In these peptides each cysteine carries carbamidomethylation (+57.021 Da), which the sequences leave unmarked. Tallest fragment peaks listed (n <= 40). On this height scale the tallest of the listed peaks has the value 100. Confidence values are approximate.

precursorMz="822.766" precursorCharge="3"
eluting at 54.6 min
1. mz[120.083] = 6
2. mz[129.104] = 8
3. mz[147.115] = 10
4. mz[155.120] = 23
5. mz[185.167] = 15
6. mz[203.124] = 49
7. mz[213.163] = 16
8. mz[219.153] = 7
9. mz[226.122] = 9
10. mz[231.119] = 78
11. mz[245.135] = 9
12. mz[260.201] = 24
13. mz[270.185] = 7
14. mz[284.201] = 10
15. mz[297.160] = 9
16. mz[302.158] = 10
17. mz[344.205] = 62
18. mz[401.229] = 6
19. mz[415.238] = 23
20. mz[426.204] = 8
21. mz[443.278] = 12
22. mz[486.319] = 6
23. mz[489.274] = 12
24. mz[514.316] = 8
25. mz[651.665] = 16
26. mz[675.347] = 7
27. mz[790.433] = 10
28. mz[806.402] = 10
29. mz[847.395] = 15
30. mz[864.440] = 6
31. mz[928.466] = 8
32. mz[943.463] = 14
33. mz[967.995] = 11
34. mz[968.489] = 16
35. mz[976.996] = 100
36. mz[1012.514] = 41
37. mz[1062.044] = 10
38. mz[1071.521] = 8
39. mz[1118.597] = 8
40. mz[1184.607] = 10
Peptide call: VMLVAPGAAETELLQHTTDNDIK, 0.99
Chemical formula: C106H176N28O37S
Calculated monoisotopic mass: 2465.2472 Da
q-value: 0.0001
Fragment ions: 129.104 -> y1-H2O+ | 147.115 -> y1+ | 185.167 -> int LV-CO | 203.124 -> a2+ | 213.163 -> int LV | 226.122 -> int APG | 231.119 -> b2+ | 245.135 -> int ML | 260.201 -> y2+ | 284.201 -> int LVA | 297.160 -> int APGA | 344.205 -> b3+ | 426.204 -> int PGAAE | 443.278 -> b4+ | 486.319 -> a5+ | 489.274 -> y4+ | 514.316 -> b5+ | 806.402 -> y7+ | 864.440 -> y15++ | 928.466 -> y17++ | 943.463 -> y8+ | 967.995 -> y18-H2O++ | 968.489 -> y18-NH3++ | 976.996 -> y18++ | 1012.514 -> y19++ | 1062.044 -> y20++ | 1071.521 -> y9+ | 1118.597 -> y21++ | 1184.607 -> y10+

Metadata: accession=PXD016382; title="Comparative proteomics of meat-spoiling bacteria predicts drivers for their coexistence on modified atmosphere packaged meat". Enzymatic digestion was performed using trypsin. Spectra were recorded on Q Exactive HF-X using HCD fragmentation.